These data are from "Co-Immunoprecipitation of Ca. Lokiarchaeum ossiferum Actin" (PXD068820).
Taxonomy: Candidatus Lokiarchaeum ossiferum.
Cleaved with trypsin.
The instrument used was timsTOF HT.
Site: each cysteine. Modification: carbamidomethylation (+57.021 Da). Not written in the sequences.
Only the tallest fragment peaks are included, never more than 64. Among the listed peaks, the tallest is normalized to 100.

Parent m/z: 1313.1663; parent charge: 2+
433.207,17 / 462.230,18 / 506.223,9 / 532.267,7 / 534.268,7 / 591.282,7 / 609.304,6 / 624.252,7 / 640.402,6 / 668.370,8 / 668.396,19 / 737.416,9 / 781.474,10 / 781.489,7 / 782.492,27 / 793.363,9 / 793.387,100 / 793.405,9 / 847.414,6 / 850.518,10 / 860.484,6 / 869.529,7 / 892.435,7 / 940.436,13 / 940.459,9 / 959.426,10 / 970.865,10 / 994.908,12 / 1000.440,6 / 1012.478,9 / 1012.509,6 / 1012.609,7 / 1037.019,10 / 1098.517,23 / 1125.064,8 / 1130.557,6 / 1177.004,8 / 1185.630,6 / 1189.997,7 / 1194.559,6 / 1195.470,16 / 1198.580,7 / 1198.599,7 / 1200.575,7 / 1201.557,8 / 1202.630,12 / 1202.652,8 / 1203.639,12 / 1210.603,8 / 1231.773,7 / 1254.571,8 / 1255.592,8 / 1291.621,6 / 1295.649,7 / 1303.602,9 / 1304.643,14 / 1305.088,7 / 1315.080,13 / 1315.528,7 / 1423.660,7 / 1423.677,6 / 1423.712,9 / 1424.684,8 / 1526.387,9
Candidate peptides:
1. ILADAAILSGNYPEVSAFPSFGTER: high, 90%
Molecular formula: C119H181N29O38; Calculated monoisotopic mass: 2624.3122 Da; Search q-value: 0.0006; From protein: pyruvate synthase (NEF87_002291, A0ABY6HTW7); Species: Candidatus Lokiarchaeum; Precursor neutral mass: 2624.318 Da
Fragment annotation:
mz,ion
462.230,y4
591.282,y5-18
609.304,y5
640.402,a7
668.396,b7
781.489,b8
793.387,y7
850.518,b9-18
940.459,y8
1098.517,y10
1185.630,b12-17
1202.652,b12
1304.643,prec-17^2+
1423.677,y13
1424.684,y13 M+1